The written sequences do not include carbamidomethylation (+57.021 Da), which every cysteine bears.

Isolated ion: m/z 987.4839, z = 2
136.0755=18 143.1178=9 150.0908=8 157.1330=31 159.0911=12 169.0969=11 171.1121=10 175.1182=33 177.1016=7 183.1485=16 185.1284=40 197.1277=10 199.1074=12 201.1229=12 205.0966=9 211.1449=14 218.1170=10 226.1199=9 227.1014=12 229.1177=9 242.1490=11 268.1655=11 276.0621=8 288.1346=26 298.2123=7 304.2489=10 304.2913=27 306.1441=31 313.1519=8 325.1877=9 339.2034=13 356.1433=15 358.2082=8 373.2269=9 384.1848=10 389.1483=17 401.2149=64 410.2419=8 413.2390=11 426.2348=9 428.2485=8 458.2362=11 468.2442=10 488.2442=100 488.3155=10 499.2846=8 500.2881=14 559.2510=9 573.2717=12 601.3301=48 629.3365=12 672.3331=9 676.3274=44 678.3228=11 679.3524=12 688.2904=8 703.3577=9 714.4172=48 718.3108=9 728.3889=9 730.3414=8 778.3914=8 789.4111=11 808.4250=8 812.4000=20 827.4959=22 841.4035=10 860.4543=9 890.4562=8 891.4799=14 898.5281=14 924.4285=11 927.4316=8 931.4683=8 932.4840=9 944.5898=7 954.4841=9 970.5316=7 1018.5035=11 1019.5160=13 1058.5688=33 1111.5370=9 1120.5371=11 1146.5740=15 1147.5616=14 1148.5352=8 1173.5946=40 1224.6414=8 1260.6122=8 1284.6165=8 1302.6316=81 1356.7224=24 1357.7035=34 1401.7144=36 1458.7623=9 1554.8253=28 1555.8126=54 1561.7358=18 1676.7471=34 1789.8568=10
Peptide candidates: {"AILDCVEDCALLLSPER": "very high"}
Chemical formula: C83H140N22O29S2
Calculated mass: 1972.9598 Da
Explained intensity: 46%
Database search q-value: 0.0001
Source protein: Transportin-3 (TGGT1_264830, S7UFS6)
Organism: Toxoplasma gondii
Observed mass: 1972.953 Da
Stretches of unproven order: A1-I2, P15-E16
Fragment annotation: 488.2442 -> y4, 1302.6316 -> y11, 401.2149 -> y3, 601.3301 -> y5, 714.4172 -> y6, 1173.5946 -> y10, 185.1284 -> b2, 1401.7144 -> y12, 1676.7471 -> y14, 175.1182 -> y1, 1058.5688 -> y9, 157.1330 -> a2, 827.4959 -> y7, 1561.7358 -> y13, 389.1483 -> internal LDC, 898.5281 -> y8, 227.1014 -> internal PE, 199.1074 -> internal PE-CO, 201.1229 -> internal LS, 573.2717 -> b5, 413.2390 -> b4, 384.1848 -> y3-NH3, 1789.8568 -> y15, 672.3331 -> b6, 229.1177 -> internal LD, 1284.6165 -> y11-H2O, 276.0621 -> internal DC, 298.2123 -> b3

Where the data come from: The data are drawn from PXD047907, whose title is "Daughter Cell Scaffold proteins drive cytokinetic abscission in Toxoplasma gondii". Material from Toxoplasma gondii GT1 was analysed. Sample details: material: tachyzoites. The enzyme used for digestion was trypsin. Run on Q Exactive.